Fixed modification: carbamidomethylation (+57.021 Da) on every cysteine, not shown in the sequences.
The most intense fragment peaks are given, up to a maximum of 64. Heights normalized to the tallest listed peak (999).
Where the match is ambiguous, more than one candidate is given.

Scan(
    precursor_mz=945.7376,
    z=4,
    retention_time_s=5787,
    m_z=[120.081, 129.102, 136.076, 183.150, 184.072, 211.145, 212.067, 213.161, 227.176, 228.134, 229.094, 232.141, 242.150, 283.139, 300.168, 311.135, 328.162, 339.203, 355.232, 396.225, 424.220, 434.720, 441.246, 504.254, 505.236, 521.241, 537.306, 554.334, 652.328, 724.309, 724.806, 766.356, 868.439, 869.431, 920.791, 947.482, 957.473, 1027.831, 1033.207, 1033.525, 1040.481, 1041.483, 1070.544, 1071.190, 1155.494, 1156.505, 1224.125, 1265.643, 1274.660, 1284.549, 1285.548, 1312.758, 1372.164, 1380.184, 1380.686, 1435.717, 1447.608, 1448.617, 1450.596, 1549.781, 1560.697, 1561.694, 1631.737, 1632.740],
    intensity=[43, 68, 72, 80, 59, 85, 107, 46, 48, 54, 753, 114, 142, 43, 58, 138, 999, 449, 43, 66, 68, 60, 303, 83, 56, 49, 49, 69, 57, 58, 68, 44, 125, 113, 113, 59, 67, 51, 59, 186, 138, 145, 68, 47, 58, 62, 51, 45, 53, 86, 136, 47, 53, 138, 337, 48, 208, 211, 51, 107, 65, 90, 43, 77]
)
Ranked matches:
  NNVILQPLQPDTPYKITVIAIYEDGDGGHLTGN(deam)GR, 60%
Annotation:
m/z 328.162: b3
m/z 229.094: b2
m/z 339.203: int LQP
m/z 1380.686: y26++
m/z 441.246: b4
m/z 1448.617: y14
m/z 1033.525: y29+++
m/z 1041.483: y11
m/z 242.150: int LQ
m/z 311.135: b3-NH3
m/z 1285.548: y13
m/z 232.141: y2
m/z 869.431: y9
m/z 920.791: y26+++
m/z 1549.781: y29++
m/z 212.067: b2-NH3
m/z 1561.694: y15
m/z 211.145: int PL
m/z 183.150: int PL-CO
m/z 1632.740: y16
m/z 136.076: Y immonium
m/z 554.334: b5
m/z 424.220: b4-NH3
m/z 724.806: y14++
m/z 1156.505: y12
m/z 300.168: a3
m/z 505.236: y5
m/z 1274.660: y24++
m/z 1372.164: y26-NH3++
m/z 1224.125: y23++
m/z 521.241: y11++
m/z 537.306: b5-NH3
m/z 227.176: int IL
m/z 1435.717: y27-H2O++
m/z 213.161: int VI
m/z 1265.643: y24-H2O++

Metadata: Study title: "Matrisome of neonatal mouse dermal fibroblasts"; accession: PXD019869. Source species: Mus musculus. The sample: material: extracellular matrix deposited by neonatal dermal fibroblasts; genotype: wild type; extract: decellularized matrix, urea solubilized, deglycosylated, Lys-C/trypsin digest. Proteolytic enzyme: trypsin. Data acquired on LTQ Orbitrap Velos.